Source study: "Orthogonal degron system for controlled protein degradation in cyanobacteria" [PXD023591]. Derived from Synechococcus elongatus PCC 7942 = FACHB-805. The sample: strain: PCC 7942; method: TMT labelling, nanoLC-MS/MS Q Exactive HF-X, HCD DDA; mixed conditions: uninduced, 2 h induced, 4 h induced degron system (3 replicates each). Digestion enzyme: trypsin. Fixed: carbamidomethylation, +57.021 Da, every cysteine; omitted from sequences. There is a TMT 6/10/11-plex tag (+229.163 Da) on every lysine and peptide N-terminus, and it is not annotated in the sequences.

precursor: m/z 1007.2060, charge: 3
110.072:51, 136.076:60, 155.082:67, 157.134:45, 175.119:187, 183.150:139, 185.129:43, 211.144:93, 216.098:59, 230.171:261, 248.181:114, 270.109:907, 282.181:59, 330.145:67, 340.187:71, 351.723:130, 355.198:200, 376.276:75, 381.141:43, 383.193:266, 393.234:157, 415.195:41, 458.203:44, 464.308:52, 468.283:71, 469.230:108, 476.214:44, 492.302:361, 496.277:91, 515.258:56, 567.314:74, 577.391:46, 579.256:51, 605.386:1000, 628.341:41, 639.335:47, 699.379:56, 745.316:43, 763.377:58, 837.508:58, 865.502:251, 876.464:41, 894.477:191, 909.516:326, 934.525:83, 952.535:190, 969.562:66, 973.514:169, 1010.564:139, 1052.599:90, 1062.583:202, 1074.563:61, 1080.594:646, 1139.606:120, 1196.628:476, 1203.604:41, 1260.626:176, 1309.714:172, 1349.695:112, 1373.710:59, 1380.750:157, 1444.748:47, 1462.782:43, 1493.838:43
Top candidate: YVLPYSQPGDLLAIGETPLAIM[Oxidation]QER
Assignment confidence: 99%
Other possibilities: none
Formula: C134[13C]4H220N31[15N]O41S
Calculated mass: 3018.5939 Da
Precursor mass error: +0.8 ppm
Share of listed intensity explained: 86%
Bonds covered: 18 of 24
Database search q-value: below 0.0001
Annotated peaks:
175.119: y1
579.256: y4
763.377: y6
876.464: y7
973.514: y8
1074.563: y9
1203.604: y10
1260.626: y11
1373.710: y12
1444.748: y13
393.234: b1
492.302: b2
605.386: b3
865.502: b5
952.535: b6
1080.594: b7
1349.695: b10
1462.782: b11
415.195: y3-NH3
515.258: y4-CH4SO
628.341: y5-CH4SO
699.379: y6-CH4SO
909.516: y8-CH4SO
1010.564: y9-CH4SO
1139.606: y10-CH4SO
1196.628: y11-CH4SO
1309.714: y12-CH4SO
1380.750: y13-CH4SO
1493.838: y14-CH4SO
934.525: b6-H2O
1062.583: b7-H2O
464.308: a2
577.391: a3
837.508: a5
1052.599: a7
155.082: PG internal
157.134: LA-CO internal
183.150: LP-CO internal
185.129: LA internal
211.144: LP internal
216.098: SQ internal
270.109: PGD internal
282.181: PLA internal
383.193: PGDL internal
476.214: PYSQ internal
496.277: PGDLL internal
567.314: PGDLLA internal
136.076: immonium Y
230.171: whole tag